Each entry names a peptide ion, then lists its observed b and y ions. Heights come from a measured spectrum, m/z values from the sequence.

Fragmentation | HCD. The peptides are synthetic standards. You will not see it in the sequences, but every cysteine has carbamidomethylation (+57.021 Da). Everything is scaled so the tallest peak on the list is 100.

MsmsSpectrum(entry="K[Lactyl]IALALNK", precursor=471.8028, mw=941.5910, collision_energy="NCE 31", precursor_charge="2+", peak_mz=[147.113, 261.156, 314.207, 374.240, 385.245, 398.750, 445.277, 498.329, 558.361, 569.366, 629.398, 682.450, 742.482], RelativeIntensity=[29, 31, 21, 18, 28, 1, 29, 5, 21, 7, 100, 4, 16], annotation=["y1", "y2", "b2", "y3", "b3", "b7²⁺", "y4", "b4", "y5", "b5", "y6", "b6", "y7"])

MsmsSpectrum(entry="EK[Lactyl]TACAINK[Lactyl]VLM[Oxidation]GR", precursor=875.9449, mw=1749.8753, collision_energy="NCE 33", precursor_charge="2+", peak_mz=[175.119, 232.140, 330.166, 379.176, 423.705, 431.214, 480.726, 492.260, 502.251, 591.328, 660.842, 791.444, 905.487, 1018.571, 1089.609, 1372.714], RelativeIntensity=[68, 74, 93, 54, 100, 53, 9, 76, 7, 41, 15, 33, 87, 44, 43, 7], annotation=["y1", "y2", "b2", "y3", "b7²⁺", "b3", "b8²⁺", "y4", "b4", "y5", "y11²⁺", "y6", "y7", "y8", "y9", "b11"])

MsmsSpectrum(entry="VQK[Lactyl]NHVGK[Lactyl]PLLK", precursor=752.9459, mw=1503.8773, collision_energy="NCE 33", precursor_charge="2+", peak_mz=[147.113, 228.134, 260.197, 373.281, 428.250, 470.334, 518.283, 542.293, 566.809, 639.382, 679.352, 703.412, 727.471, 778.421, 826.540, 963.599, 1035.558, 1077.641, 1245.695, 1277.758], RelativeIntensity=[56, 37, 38, 15, 19, 89, 31, 18, 15, 16, 36, 16, 70, 29, 37, 37, 100, 36, 20, 27], annotation=["y1", "b2", "y2", "y3", "b3", "y4", "b8²⁺", "b4", "b9²⁺", "y10²⁺", "b5", "y11²⁺", "y6", "b6", "y7", "y8", "b8", "y9", "b10", "y10"])

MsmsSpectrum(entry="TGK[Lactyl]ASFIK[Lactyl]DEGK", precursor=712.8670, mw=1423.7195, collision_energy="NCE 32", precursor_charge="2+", peak_mz=[147.113, 159.076, 204.134, 333.177, 359.193, 389.211, 430.230, 448.204, 517.262, 633.832, 639.814, 648.320, 761.404, 777.414, 908.472, 995.504, 1066.542, 1092.557, 1266.658, 1323.679], RelativeIntensity=[46, 28, 27, 21, 100, 2, 15, 44, 11, 6, 3, 72, 30, 5, 30, 75, 100, 2, 1, 1], annotation=["y1", "b2", "y2", "y3", "b3", "b7²⁺", "b4", "y4", "b5", "y10²⁺", "b11²⁺", "y5", "y6", "b7", "y7", "y8", "y9", "b9", "y10", "y11"])

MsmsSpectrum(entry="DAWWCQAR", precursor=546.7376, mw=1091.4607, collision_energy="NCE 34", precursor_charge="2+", peak_mz=[175.119, 187.071, 246.156, 373.151, 374.215, 453.706, 534.245, 720.325, 906.404], RelativeIntensity=[46, 6, 8, 5, 7, 2, 58, 100, 17], annotation=["y1", "b2", "y2", "b3", "y3", "y6²⁺", "y4", "y5", "y6"])